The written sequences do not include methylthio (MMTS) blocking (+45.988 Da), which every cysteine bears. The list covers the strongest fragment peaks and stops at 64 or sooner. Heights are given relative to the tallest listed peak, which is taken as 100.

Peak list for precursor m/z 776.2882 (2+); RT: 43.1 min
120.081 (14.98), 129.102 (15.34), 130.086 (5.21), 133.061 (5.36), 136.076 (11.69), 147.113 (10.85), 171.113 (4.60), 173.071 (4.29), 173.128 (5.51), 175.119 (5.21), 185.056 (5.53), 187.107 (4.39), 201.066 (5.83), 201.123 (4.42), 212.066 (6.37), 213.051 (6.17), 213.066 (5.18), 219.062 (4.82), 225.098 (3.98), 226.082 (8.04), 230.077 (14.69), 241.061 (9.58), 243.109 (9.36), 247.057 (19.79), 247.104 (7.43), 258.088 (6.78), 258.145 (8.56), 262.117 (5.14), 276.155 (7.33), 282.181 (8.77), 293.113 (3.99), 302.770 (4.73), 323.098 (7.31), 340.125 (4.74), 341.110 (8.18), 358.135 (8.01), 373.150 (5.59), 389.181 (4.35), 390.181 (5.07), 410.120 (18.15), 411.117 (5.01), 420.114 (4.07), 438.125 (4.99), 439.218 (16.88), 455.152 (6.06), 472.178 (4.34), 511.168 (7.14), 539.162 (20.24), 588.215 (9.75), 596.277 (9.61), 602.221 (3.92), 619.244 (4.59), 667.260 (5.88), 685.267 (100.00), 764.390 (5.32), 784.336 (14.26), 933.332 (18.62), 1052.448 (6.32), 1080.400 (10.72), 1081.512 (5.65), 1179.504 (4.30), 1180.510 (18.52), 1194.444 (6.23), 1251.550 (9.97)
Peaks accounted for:
- 147.113: y1
- 276.155: y2
- 439.218: y3
- 588.215: y4
- 685.267: y5
- 784.336: y6
- 933.332: y7
- 1080.400: y8
- 1194.444: y9
- 230.077: b2
- 358.135: b3
- 472.178: b4
- 619.244: b5
- 129.102: y1-H2O
- 130.086: y1-NH3
- 258.145: y2-H2O
- 667.260: y5-H2O
- 212.066: b2-H2O
- 213.051: b2-NH3
- 340.125: b3-H2O
- 341.110: b3-NH3
- 455.152: b4-NH3
- 602.221: b5-NH3
- 219.062: PC-CO internal
- 243.109: NQ internal
- 247.057: PC internal
- 262.117: NF internal
- 293.113: YE internal
- 410.120: PCY internal
- 411.117: NFC internal
- 539.162: PCYE internal
- 120.081: Imm-F
- 136.076: Imm-Y
Interpretation: DNQNFCVPCYEK
Reliability: 0.99
Formula: C64H94N16O21S4 | Monoisotopic mass: 1550.5662 Da | Precursor error: -2.8 ppm | Residues whose order the peaks leave open: D1-N2

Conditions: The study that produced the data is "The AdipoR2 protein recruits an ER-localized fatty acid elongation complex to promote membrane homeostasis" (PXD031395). Organisms in this study: Caenorhabditis elegans and Homo sapiens. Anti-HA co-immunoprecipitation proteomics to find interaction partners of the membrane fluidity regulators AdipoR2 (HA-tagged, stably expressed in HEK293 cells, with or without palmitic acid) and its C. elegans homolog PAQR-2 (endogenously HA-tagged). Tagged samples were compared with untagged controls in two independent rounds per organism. Digestion was done with trypsin. Precursors were fragmented using HCD.